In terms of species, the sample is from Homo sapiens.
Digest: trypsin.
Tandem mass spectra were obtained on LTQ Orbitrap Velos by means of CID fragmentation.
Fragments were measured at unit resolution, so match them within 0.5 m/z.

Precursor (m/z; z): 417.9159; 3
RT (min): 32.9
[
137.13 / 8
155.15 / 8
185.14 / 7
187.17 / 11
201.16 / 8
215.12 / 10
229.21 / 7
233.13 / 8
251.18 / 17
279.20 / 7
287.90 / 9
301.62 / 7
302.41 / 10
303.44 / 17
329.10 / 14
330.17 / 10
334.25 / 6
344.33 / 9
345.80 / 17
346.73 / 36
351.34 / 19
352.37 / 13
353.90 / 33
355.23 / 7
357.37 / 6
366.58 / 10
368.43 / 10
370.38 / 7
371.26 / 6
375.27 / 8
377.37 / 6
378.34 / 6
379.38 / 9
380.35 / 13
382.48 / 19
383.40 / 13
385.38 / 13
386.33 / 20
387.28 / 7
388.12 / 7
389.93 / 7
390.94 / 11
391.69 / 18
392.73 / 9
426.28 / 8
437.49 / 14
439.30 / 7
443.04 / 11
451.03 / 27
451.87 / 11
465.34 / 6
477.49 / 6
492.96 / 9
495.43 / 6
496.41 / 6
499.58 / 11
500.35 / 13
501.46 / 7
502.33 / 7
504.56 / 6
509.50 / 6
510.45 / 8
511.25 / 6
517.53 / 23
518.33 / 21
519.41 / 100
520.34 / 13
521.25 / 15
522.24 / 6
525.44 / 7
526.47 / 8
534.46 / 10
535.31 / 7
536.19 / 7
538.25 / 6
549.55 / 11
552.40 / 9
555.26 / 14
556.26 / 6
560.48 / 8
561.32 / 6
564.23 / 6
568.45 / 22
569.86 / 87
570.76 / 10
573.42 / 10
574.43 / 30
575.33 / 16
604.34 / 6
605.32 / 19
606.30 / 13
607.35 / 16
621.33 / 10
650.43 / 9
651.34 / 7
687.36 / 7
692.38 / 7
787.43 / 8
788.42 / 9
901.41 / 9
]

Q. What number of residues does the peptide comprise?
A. 11 residues in total.

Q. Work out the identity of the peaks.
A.
155.15	y1 +K(+8.01)
351.34	y3 +PV
521.25	y5 +GL
650.43	y6 +E
787.43	y7 +H
519.41	y9 2+ +HL
346.73	y9 3+
569.86	y10 2+ +T
215.12	b2 +LT
465.34	b4 +HL
788.42	b7 +HEG
901.41	b8 +L
549.55	b10 2+ +PV
137.13	y1-H2O
187.17	a2
522.24	y5 iso1

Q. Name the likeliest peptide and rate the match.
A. LTHLHEGLPVK(+8.01), 99%

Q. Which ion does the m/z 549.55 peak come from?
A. m/z 549.55 corresponds to b10 2+, i.e. the first 10 residues (LTHLHEGLPV), charge 2+.

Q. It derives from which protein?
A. Procollagen-lysine,2-oxoglutarate 5-dioxygenase 2 (PLOD2, O00469), residues 714 to 724.